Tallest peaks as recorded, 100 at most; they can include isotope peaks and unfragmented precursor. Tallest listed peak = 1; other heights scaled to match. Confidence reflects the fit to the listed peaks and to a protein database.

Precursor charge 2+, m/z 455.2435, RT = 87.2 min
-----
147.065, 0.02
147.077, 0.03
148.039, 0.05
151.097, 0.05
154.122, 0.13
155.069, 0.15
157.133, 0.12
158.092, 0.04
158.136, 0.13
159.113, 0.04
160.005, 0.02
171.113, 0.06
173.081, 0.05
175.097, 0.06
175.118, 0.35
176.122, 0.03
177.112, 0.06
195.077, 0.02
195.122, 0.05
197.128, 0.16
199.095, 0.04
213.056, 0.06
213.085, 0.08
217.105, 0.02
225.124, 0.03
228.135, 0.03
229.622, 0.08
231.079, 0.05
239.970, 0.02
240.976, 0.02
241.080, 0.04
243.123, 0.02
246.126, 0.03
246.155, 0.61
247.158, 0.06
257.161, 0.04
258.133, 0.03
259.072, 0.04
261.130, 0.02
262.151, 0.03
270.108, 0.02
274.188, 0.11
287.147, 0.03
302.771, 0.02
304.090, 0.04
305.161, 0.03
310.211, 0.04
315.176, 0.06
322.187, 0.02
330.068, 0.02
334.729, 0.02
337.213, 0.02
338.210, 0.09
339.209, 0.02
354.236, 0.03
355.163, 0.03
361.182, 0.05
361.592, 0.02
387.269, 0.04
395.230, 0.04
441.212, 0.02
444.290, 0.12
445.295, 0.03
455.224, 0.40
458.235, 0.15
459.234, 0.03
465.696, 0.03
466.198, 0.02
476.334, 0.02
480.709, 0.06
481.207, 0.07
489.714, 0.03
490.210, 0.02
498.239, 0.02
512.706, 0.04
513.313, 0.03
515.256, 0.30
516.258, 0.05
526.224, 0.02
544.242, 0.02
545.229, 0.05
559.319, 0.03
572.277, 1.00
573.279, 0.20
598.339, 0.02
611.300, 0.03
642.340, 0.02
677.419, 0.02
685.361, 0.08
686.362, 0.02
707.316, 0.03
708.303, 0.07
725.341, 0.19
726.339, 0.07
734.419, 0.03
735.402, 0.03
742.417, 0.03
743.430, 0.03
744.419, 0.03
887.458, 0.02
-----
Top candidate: (pyro)-QLLGGPDAR
Estimated confidence: 0.99
Alternative assignments: n/a
Mods: cyclisation to pyroglutamate on the N-terminus; Formula: C39H64N12O13; Calculated mass: 908.4716 Da; Error: +1.0 ppm; Matched intensity: 51%; Cleavages seen: 7 of 8; Protein's organism: Chlamydomonas reinhardtii; Precursor neutral mass: 908.472 Da; Residues whose order the peaks leave open: Q1-L2
Fragment matches: 158.092 y1-NH3; 171.113 LG internal; 175.118 y1; 176.122 y1 isotope; 197.128 a2; 213.085 PD internal; 225.124 b2; 228.135 LGG internal; 229.622 y4++; 246.155 y2; 247.158 y2 isotope; 258.133 y5++; 270.108 GPD internal; 310.211 a3; 338.210 b3; 361.182 y3; 395.230 b4; 441.212 y4-NH3; 458.235 y4; 459.234 y4 isotope; 515.256 y5; 516.258 y5 isotope; 572.277 y6; 573.279 y6 isotope; 685.361 y7; 686.362 y7 isotope

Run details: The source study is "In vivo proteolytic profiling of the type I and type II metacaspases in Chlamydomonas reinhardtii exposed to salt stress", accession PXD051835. Source organism: Chlamydomonas reinhardtii. Conditions of this sample: material: cells; extract: N-terminal peptides enriched by strong cation exchange; mix: wild type (light label) and metacaspase mutant (heavy label). The proteins had been digested by trypsin. The measurements used Q Exactive HF as the mass spectrometer and HCD for fragmentation.